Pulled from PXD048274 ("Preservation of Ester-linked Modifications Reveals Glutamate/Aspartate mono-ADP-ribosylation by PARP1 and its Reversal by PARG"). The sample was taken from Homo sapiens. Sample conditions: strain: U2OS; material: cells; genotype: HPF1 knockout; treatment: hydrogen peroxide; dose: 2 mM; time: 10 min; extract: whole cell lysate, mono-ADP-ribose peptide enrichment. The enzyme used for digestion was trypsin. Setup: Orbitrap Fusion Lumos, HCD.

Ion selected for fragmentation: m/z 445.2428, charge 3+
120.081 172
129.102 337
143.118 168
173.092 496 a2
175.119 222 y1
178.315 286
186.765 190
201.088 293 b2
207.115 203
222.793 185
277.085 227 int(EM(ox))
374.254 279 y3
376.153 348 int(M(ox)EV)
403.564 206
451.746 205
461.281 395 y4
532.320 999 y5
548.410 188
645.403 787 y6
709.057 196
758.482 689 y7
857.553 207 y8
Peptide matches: {"AEM(ox)EVLLASKAR": "99%"}
PTMs: oxidation on M3
Error: -0.4 ppm
Cleavages seen: 8 of 11
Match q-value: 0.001
Source protein: Plectin (PLEC, Q15149)
Protein positions: 1899-1910
Taxon: Homo sapiens
Precursor neutral mass: 1332.707 Da